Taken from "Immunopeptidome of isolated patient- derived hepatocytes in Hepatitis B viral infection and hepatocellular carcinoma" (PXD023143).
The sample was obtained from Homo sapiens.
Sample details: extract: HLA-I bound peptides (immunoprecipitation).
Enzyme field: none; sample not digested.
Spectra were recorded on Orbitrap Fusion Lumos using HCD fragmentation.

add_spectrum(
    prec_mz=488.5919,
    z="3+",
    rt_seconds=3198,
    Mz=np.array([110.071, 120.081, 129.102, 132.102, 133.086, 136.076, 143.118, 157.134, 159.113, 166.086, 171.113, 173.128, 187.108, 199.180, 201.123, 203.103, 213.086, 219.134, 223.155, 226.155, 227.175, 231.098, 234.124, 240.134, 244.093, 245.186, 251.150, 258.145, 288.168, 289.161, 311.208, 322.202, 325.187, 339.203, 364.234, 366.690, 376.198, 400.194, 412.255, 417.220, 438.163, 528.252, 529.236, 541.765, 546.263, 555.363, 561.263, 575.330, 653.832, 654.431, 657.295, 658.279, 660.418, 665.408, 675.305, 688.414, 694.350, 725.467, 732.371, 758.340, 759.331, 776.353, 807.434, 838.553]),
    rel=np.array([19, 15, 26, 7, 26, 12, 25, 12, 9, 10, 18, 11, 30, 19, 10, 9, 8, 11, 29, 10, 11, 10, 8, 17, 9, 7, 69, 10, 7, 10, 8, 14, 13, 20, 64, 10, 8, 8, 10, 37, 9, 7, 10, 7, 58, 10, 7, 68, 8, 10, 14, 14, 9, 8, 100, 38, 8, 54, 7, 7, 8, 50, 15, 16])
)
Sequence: LHLPNLTEEQRN - 99%
Modified residues: none | Theoretical neutral mass: 1462.7528 Da | Mass error: +0.7 ppm | Share of listed intensity explained: 56% | Bonds covered: 8 of 11 | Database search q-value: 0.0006 | Source protein: Immunoglobulin G-binding protein A (spa, P38507) | Protein positions: 286-297 | Species: Staphylococcus aureus | Stretches of unproven order: L1-H2, P4-N5, R11-N12
Fragment assignments:
imm(H)	110.071
internal TE-28	203.103
internal TE-18	213.086
a2	223.155
internal TE	231.098
b2	251.150
b5^2	288.168
y2	289.161
internal LPN	325.187
b3	364.234
y3-17	400.194
y3	417.220
y4-18	528.252
y4-17	529.236
y9-18^2	541.765
y4	546.263
b5	575.330
y5-18	657.295
y5-17	658.279
a6	660.418
y5	675.305
b6	688.414
y6-18	758.340
y6-17	759.331
y6	776.353
Likely interfering peptide: HLAVVAPRL [z=2] - y1 132.102, y5 555.363, y6 654.431, y7 725.467, y8 838.553